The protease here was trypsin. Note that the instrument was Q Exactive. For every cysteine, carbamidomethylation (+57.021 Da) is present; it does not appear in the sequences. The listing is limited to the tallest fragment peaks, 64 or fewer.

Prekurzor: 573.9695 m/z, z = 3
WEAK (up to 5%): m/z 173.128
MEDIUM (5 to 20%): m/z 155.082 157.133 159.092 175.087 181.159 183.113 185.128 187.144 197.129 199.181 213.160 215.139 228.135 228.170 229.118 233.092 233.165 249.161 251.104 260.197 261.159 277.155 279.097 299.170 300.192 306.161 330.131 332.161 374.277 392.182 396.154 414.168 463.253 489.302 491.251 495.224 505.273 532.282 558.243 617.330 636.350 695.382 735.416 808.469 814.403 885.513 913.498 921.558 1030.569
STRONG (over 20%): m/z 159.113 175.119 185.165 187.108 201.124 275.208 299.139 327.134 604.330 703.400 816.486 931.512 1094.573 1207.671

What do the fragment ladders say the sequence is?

Precursor m/z 573.9695 at 3+ works out to 1718.887 Da neutral mass.

y series | from C-terminus | start H2O + H+ (19.018):
y2 275.208: +256.190 = a mass that would fit K + K
y3 374.277: +99.069 = V
y4 489.302: +115.025 = D
y5 604.330: +115.028 = D
y6 703.400: +99.070 = V
y7 816.486: +113.086 = L/I
y8 931.512: +115.026 = D
y9 1094.573: +163.061 = Y
y10 1207.671: +113.098 = L/I
How far from the last y ion to MH+? 512.22 = a gap, not read here

b fragments, read from the N-terminus, starting with one proton (1.007):
b2 327.134: +326.127 = a mass that would fit Y + Y
b3 414.168: +87.034 = S

Given the precursor mass, the b ion at 414.168 and the y ion at 1207.671 break bonds that are 99.06 apart: V

Reading, N- to C-terminus: (326.127 Da)SVLYDLVDDV(256.190 Da) (unresolved stretches are given as masses). L is written for L/I.

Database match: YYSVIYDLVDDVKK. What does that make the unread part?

326.127 = YY (calculated 326.127)
256.190 = KK (calculated 256.190)
The peptide's calculated mass is 1718.877 Da.

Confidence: almost certain, 99%
Ion assignments:
299.139,a(2)
931.512,y(8)
1094.573,y(9)
604.330,y(5)
159.113,internal SV-28
187.108,internal SV
703.400,y(6)
275.208,y(2)
816.486,y(7)
327.134,b(2)
201.124,internal DL-28
185.165,internal VI-28
1207.671,y(10)
396.154,b(3)-18
249.161,internal IY-28
495.224,b(4)-18
330.131,internal VDD
374.277,y(3)
489.302,y(4)
279.097,internal YD
392.182,internal IYD
300.192,internal SVI
229.118,internal DL
414.168,b(3)
277.155,internal IY
251.104,internal YS
213.160,internal VI
233.092,internal YS-18
491.251,internal VIYD
463.253,internal YSVI
913.498,y(8)-18
228.170,internal VK